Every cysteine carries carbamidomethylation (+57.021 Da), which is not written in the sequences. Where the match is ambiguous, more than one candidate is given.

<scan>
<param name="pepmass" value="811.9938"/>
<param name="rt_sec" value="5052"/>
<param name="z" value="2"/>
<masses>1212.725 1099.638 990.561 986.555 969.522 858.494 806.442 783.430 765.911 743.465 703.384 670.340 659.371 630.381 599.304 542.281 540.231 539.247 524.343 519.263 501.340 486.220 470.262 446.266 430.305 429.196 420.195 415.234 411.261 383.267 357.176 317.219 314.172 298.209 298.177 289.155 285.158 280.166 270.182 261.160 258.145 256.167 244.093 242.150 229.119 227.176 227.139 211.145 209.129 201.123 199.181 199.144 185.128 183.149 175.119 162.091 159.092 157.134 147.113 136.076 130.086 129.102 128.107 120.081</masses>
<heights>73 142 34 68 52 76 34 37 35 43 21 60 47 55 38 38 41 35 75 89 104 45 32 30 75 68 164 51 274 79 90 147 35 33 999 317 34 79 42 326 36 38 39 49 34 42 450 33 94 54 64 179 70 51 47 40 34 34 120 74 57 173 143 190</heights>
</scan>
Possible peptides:
  (ac)-LAALIIQDLEAIGLK | 0.85
Elemental formula: C75H131N17O22; Calculated monoisotopic mass: 1621.9655 Da; Source protein: Oligopeptide/dipeptide ABC transporter, peptide-binding protein (TDE_1273, Q73N82); Location: 391-405; Precursor neutral mass: 1621.973 Da
Ion assignments: 128.107: a1; 129.102: y1-H2O; 130.086: y1-NH3; 147.113: y1; 157.134: int. AL-CO; 185.128: int. AL; 199.144: a2; 199.181: int. LI-CO; 201.123: int. DL-CO; 209.129: b2-H2O; 227.139: b2; 227.176: int. LI; 229.119: int. DL; 242.150: int. IQ; 244.093: int. QD; 256.167: int. AAL; 270.182: a3; 280.166: b3-H2O; 298.177: b3; 314.172: int. LEA; 317.219: y3; 357.176: int. IQD; 383.267: a4; 411.261: b4; 429.196: int. DLEA; 430.305: y4; 470.262: int. IIQD; 486.220: int. QDLE; 501.340: y5; 524.343: b5; 630.381: y6; 743.465: y7; 858.494: y8; 969.522: y9-NH3; 986.555: y9; 1099.638: y10; 1212.725: y11

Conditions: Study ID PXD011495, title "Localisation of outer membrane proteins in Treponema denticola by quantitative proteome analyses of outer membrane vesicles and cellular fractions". Organism: Treponema denticola ATCC 35405. The sample: strain: ATCC 35405. Protein digestion was performed with trypsin. The mass spectrometer used was Q Exactive, with HCD as the fragmentation method.